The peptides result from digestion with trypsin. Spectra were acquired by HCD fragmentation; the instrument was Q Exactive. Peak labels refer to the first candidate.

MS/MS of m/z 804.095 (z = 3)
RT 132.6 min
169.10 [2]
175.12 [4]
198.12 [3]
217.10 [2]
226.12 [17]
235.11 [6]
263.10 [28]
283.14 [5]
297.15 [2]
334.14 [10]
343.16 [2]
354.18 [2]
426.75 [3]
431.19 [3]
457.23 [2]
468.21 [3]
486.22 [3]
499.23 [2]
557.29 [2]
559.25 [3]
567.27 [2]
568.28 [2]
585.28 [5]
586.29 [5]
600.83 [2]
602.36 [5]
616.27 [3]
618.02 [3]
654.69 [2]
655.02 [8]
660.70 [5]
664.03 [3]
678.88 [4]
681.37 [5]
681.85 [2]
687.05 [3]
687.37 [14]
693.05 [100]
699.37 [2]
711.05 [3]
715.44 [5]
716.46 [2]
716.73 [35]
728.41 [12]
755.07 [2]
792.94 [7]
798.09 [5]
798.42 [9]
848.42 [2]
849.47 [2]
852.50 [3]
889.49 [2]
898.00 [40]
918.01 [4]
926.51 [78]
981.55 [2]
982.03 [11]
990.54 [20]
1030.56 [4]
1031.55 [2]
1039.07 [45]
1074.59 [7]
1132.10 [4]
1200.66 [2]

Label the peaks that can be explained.
175.12 = y1 +R; 602.36 = y5; 715.44 = y6 +I; 852.50 = y7 +H; 426.75 = y7^2; 1200.66 = y10 +PNH; 600.83 = y10^2; 678.88 = y11^2 +R; 728.41 = y12^2 +V; 792.94 = y13^2 +E; 849.47 = y14^2 +I; 898.00 = y15^2 +P; 926.51 = y16^2 +G; 990.54 = y17^2 +Q; 1039.07 = y18^2 +P; 693.05 = y18^3; 1074.59 = y19^2 +A; 716.73 = y19^3; 1132.10 = y20^2 +D; 755.07 = y20^3; 263.10 = b2 +FD; 334.14 = b3 +A; 431.19 = b4 +P; 559.25 = b5 +Q; 616.27 = b6 +G; 848.42 = b15^2; 889.49 = y15-17^2; 918.01 = y16-17^2; 982.03 = y17-17^2; 1030.56 = y18-17^2; 235.11 = a2; 798.09 = parent-18^3; 798.42 = parent-17^3; 169.10 = internal AP; 198.12 = internal PQ-28; 226.12 = internal PQ; 283.14 = internal PQG; 297.15 = internal APQ; 354.18 = internal APQG; 486.22 = internal PNHH

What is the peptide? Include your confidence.
1) FDAPQGPIEVRPNHHISQIVR (confidence 0.99)